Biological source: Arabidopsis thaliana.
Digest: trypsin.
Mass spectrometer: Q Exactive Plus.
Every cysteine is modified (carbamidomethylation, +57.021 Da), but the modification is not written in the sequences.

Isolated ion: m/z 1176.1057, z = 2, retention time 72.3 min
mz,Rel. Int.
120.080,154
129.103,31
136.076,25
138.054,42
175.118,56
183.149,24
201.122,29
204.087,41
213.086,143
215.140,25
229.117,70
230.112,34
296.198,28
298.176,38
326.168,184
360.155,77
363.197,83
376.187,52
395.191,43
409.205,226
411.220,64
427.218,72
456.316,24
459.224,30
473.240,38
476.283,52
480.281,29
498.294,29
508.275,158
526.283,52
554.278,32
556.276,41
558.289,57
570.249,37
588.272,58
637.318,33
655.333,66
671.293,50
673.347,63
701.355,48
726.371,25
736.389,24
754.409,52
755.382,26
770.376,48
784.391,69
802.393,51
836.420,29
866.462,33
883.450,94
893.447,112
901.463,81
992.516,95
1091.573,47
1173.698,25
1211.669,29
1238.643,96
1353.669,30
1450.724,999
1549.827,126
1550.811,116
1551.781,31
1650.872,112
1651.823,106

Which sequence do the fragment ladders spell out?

The precursor's neutral mass is 2350.197 Da, given m/z 1176.1057 and charge 2+.

We read the y series from the C-terminus, starting from water plus a proton (19.018):
y1 175.118: +156.100 = R
y3 363.197: +188.079 = a mass that would fit G + M, or S + T
y4 476.283: +113.086 = L/I
y(n) 836.420: +360.137 = a gap (residues unknown)
y(n) 893.447: +57.027 = G
y(n) 992.516: +99.069 = V
y(n) 1091.573: +99.057 = V
y(n) 1238.643: +147.070 = F
y(n) 1353.669: +115.026 = D
y(n) 1450.724: +97.055 = P
Final y -> MH+: 900.48 = a gap (residues unknown)

Beginning at a proton (1.007), read the b ions from the N-terminus:
b2 229.117: +228.110 = a mass that would fit D + L/I, or E + V, or M + P
b3 376.187: +147.070 = F
b4 473.240: +97.053 = P
b5 588.272: +115.032 = D
b6 701.355: +113.083 = L/I
b7 802.393: +101.038 = T
b8 901.463: +99.070 = V

These singly charged ions give only part of the sequence: {228.110}FPDLTVPDFVVG{360.137}L{188.079}R. L = Leu or Ile.

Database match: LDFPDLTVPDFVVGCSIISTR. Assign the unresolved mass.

- LD: calculated 228.111, observed 228.110
- C[Carbamidomethyl]SI: calculated 360.147, observed 360.137
- ST: calculated 188.080, observed 188.079
Whole peptide: calculated 2350.188 Da, measured 2350.197.

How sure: 99%
Identified fragments: y13 = 1450.724, int(PDL) = 326.168, imm. F = 120.080, int(PD) = 213.086, y14 = 1549.827, y8 = 893.447, y15 = 1650.872, y11 = 1238.643, y9 = 992.516, b8-H2O = 883.450, y3 = 363.197, b8 = 901.463, int(DFP) = 360.155, int(PDLT) = 427.218, b2 = 229.117, b7-H2O = 784.391, b5 = 588.272, int(PDFVV) = 558.289, y1 = 175.118, b3 = 376.187, y4 = 476.283, int(PDLTV) = 526.283, b7 = 802.393, b6 = 701.355, y10 = 1091.573, b4 = 473.240, int(TVP) = 298.176, b5-H2O = 570.249, y12 = 1353.669, int(VPDF) = 459.224, a2 = 201.122, y7 = 836.420, int(LT) = 215.140